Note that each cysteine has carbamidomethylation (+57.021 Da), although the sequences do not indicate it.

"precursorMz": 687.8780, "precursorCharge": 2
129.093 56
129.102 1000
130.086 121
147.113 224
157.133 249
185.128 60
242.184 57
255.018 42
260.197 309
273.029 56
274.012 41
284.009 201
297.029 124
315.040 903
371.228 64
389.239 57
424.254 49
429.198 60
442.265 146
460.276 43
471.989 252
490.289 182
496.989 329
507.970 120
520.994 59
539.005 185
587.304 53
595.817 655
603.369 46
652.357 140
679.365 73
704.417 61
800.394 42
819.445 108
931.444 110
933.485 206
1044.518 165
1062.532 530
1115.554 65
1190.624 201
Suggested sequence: ALKENDTLTEIK
Estimated probability: 99%
Lower-ranked matches: none
Modified residues: none
Matched intensity: 65%
Protein: Tropomodulin-2 (TMOD2, Q9NZR1)
Neutral mass: 1373.741 Da
Stretches of unproven order: none
Assignments: y1-H2O (129.102) | y1-NH3 (130.086) | y1 (147.113) | a2 (157.133) | b2 (185.128) | y2-H2O (242.184) | y2 (260.197) | y3-H2O (371.228) | y3 (389.239) | b4-H2O (424.254) | b4 (442.265) | y4 (490.289) | y10-NH3++ (587.304) | y10++ (595.817) | y5 (603.369) | y11++ (652.357) | p-NH3++ (679.365) | y6 (704.417) | y7 (819.445) | y8 (933.485) | y9-H2O (1044.518) | y9 (1062.532) | b10 (1115.554) | y10 (1190.624)

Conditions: Sample species: Homo sapiens. How were the ions fragmented? By HCD.